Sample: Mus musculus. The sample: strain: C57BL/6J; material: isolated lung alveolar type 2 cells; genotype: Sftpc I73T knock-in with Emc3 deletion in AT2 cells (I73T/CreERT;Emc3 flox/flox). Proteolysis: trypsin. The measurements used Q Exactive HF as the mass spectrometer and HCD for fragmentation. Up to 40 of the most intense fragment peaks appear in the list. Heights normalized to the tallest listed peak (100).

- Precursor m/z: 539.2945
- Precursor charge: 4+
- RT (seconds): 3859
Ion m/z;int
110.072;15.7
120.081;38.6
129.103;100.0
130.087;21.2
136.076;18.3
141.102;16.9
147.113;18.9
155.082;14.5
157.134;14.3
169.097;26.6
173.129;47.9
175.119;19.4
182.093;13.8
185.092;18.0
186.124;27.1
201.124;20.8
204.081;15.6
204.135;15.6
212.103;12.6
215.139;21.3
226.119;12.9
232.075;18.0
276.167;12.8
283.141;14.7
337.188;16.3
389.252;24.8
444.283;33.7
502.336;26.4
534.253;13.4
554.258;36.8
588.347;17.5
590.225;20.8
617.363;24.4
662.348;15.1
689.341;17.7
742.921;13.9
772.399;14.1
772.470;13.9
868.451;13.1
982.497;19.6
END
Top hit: QATVGDVNTDRPGLLDLK[Carbamidomethyl]GK
Confidence: low, 40%
Interpreted peaks: y1-18 (129.10) | y1-17 (130.09) | y1 (147.11) | b2-18 (182.09) | y2-18 (186.12) | y2 (204.14) | b3-18 (283.14) | y3 (389.25) | y4 (502.34) | b6-18 (554.26) | y5 (617.36)